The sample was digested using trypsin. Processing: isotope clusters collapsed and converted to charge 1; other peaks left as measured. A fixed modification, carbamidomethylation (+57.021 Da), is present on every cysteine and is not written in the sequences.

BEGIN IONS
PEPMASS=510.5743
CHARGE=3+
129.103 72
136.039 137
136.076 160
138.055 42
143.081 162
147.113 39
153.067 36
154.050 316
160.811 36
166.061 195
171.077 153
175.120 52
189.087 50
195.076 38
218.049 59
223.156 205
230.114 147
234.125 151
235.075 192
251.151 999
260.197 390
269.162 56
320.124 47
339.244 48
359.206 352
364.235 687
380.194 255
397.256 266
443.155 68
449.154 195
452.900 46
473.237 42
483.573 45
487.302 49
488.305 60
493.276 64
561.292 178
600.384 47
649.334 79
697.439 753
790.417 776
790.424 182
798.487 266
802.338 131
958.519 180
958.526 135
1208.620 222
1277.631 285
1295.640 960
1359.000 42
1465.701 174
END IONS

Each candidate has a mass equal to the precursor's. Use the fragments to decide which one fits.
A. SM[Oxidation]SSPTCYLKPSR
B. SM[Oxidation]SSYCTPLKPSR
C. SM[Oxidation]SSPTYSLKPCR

Result: B, SM[Oxidation]SSYCTPLKPSR. Count the b and y ions that match: 8 for A, 11 for B and 5 for C.

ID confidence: 99%
Fragment ions: y1 = 175.12, y3 = 359.21, y4 = 487.30, y5 = 600.38, y6 = 697.44, y7 = 798.49, y8 = 958.52, y9^2+ = 561.29, y10 = 1208.62, y11 = 1295.64, b2 = 235.08, y11-H2O = 1277.63, b2-CH4SO = 171.08, immonium Y = 136.08